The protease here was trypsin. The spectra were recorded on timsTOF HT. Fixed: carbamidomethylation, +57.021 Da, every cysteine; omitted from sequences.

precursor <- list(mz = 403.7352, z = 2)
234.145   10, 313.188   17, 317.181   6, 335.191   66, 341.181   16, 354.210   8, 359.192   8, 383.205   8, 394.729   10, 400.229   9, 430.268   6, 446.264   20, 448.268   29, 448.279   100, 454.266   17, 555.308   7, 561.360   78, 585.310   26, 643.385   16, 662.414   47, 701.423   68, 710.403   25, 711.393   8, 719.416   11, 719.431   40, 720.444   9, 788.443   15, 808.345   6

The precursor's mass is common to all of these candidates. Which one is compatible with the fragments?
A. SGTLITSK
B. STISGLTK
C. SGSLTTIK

A fits best. b and y ion matches: 7 for A, 1 for B and 2 for C.

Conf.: near certain, 99%
Peak labels:
234.145  y2
317.181  y3-H2O
335.191  y3
341.181  b4-H2O
359.192  b4
394.729  parent-H2O^2+
430.268  y4-H2O
448.279  y4
454.266  b5-H2O
555.308  b6-H2O
561.360  y5
662.414  y6
701.423  y7-H2O
719.431  y7